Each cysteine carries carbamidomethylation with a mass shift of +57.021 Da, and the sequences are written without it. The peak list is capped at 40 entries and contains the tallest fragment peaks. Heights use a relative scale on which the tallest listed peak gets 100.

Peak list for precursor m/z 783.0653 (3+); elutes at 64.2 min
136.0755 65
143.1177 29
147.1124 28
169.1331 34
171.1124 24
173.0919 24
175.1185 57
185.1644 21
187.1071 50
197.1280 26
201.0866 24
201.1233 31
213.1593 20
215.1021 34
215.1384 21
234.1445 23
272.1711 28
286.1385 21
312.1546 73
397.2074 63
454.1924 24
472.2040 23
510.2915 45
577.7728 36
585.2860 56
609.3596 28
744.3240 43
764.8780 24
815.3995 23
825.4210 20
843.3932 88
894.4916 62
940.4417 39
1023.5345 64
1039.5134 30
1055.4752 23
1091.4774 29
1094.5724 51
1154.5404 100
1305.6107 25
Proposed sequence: none found
Precursor neutral mass: 2346.174 Da

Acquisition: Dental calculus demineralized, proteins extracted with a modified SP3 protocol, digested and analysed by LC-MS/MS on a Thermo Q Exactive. The sample: organism: Homo sapiens (ancient); material: dental calculus; extract: demineralized, SP3 protein extraction. The digesting enzyme was trypsin. Measurements were performed with Q Exactive as the instrument.